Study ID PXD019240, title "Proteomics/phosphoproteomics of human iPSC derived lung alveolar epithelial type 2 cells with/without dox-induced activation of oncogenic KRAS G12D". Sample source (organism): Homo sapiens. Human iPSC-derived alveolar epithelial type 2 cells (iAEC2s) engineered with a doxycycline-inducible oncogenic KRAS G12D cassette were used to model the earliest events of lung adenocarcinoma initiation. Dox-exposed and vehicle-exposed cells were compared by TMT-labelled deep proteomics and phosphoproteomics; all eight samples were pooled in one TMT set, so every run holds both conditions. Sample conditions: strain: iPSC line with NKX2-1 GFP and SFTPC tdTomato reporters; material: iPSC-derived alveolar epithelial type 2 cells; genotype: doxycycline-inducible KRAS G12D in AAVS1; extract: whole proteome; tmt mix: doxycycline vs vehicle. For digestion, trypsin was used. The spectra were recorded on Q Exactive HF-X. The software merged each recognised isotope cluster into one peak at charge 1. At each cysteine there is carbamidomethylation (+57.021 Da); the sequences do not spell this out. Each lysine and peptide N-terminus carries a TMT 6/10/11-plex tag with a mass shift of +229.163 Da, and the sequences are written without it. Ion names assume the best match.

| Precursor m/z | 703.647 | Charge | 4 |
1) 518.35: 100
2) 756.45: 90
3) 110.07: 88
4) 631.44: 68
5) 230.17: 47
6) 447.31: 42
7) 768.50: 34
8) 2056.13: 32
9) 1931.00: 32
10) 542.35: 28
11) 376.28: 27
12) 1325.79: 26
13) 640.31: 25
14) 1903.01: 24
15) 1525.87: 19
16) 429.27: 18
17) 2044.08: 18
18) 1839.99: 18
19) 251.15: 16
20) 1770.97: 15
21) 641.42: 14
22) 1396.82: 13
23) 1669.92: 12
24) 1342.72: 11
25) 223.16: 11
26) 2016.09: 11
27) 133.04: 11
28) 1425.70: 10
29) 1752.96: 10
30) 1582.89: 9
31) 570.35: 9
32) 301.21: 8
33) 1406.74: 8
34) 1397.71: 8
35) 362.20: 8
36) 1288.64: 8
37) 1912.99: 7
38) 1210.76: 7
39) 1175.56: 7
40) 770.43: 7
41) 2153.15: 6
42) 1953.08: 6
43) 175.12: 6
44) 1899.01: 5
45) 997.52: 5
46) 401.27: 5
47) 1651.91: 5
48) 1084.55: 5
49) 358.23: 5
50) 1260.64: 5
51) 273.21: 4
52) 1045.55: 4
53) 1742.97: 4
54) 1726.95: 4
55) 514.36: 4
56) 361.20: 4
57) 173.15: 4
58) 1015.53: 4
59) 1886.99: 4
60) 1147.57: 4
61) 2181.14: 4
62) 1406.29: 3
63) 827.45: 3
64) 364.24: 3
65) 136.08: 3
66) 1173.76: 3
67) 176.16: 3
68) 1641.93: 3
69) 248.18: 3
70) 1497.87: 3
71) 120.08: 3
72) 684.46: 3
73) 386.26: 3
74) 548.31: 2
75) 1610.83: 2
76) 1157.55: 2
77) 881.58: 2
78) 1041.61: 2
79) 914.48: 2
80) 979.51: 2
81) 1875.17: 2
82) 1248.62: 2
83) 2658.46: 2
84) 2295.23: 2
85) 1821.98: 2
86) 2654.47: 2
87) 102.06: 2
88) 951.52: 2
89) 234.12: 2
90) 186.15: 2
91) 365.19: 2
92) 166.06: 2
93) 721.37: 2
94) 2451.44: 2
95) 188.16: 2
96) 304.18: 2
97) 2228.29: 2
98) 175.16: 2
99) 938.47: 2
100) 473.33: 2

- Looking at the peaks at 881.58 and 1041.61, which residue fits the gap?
  For a gap of 160.03, the match is cysteine (C) with carbamidomethylation, with residue mass 160.03.

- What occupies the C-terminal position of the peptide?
  It is lysine (K).

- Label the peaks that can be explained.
  E immonium = 102.06, H immonium = 110.07, C(cam) immonium = 133.04, LH-CO internal = 223.16, whole tag = 230.17, LH internal = 251.15, a1 = 273.21, b1 = 301.21, b2 = 358.23, LHL internal = 364.24, y1 = 376.28, a3 = 401.27, b3 = 429.27, y2 = 447.31, a4 = 514.36, y3 = 518.35, b4 = 542.35, DPK internal = 570.35, y4 = 631.44, b5 = 641.42, b6 = 756.45, y5 = 768.50, PKDAE internal = 770.43, PKDAEG internal = 827.45, y6 = 881.58, y7 = 1041.61, b8 = 1210.76, b9 = 1325.79, b10 = 1396.82, precursor 2+ = 1406.29, a11 = 1497.87, b11 = 1525.87, b12 = 1582.89, a13 = 1641.93, b13-H2O = 1651.91, b13 = 1669.92, a14 = 1742.97, b14-H2O = 1752.96, b14 = 1770.97, a15 = 1903.01, b15-H2O = 1912.99, b15 = 1931.00, a16 = 2016.09, b16 = 2044.08, y15 = 2056.13, y16-H2O = 2153.15, b17 = 2181.14

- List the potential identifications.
  AGALVDPKDAEGSTCLHLAAK [99%]